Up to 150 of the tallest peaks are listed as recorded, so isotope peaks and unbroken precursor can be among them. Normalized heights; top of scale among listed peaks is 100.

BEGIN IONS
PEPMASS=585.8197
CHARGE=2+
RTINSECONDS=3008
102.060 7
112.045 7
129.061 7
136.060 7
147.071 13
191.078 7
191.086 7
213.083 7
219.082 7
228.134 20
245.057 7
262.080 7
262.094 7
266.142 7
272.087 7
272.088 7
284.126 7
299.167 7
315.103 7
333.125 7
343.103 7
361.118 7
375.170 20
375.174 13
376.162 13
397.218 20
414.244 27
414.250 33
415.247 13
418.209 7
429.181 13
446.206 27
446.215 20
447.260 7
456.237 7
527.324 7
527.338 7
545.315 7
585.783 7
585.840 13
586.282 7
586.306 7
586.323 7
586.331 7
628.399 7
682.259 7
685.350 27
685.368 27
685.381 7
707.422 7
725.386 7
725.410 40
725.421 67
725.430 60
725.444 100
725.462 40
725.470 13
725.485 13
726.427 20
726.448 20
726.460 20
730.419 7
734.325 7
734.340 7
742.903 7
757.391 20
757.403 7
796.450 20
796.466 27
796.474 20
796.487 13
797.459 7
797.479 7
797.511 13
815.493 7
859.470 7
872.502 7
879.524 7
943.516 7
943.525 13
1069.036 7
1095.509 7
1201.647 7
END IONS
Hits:
1) LNM[+15.9949]APTIPAAR, very high, 99%
Chemical formula: C50H87N15O15S
Calculated monoisotopic mass: 1169.6227 Da
Matched intensity: 23%
Cleavages seen: 5 of 10
Species: Chlamydomonas reinhardtii
Precursor neutral mass: 1169.625 Da
Peak labels:
414.24: y4
527.32: y5
725.43: y7
796.47: y8
228.13: b2
375.17: b3
446.21: b4
757.39: b7
397.22: y4-NH3
707.42: y7-H2O
429.18: b4-NH3
418.21: a4
415.25: y4 13C

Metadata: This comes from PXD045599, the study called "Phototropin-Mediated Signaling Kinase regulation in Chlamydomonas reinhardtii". The sample derives from Chlamydomonas reinhardtii. Digested with trypsin. Recorded on TripleTOF 5600.